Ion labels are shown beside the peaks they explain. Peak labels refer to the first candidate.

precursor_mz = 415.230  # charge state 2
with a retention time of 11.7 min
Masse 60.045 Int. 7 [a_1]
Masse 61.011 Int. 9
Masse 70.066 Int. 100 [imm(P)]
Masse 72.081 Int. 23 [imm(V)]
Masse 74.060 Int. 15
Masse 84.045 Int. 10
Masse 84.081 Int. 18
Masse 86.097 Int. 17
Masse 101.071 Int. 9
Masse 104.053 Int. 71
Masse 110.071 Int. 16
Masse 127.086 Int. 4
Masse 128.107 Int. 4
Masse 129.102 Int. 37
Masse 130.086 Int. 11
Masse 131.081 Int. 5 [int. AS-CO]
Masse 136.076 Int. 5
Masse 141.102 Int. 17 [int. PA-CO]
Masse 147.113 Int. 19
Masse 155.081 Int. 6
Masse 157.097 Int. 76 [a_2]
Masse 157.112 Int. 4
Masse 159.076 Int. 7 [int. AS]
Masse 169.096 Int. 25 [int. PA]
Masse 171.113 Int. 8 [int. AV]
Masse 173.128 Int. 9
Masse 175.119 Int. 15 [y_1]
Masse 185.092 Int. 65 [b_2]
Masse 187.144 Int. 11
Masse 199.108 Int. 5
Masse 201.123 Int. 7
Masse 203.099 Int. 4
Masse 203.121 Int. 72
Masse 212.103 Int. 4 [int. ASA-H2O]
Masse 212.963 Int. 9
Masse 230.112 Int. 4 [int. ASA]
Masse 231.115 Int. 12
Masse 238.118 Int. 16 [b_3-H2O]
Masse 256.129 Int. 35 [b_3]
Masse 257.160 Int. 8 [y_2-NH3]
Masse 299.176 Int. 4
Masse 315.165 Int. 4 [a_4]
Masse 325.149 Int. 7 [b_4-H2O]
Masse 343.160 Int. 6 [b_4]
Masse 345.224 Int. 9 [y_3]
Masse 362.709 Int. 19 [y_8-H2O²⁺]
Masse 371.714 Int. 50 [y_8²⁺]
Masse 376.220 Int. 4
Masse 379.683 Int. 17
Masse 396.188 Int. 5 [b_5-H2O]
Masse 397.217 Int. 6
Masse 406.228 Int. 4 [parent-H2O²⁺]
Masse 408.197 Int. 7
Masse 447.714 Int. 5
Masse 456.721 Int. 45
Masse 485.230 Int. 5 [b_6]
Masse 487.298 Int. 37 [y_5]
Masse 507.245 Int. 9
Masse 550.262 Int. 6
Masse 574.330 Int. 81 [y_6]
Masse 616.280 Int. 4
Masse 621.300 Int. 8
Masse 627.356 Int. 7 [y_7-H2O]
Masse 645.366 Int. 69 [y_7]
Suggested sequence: SPASAAAVR [0.99]
Explained intensity: 59%
Bonds covered: 6 of 8
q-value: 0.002
Protein: Aldo-keto reductase family 7 member A2 (AKR7A2, A0AAA9S338)
Neutral mass: 828.445 Da
Specificity: one end was not made by the enzyme

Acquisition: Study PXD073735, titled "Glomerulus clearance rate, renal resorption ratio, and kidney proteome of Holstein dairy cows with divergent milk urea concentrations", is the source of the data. The sample material stems from Bos taurus. The sample: strain: German Holstein; material: kidney cortex and medulla; medium: total mixed ration, 15% crude protein. Protein digestion was performed with trypsin. Analysis was carried out on Q Exactive HF.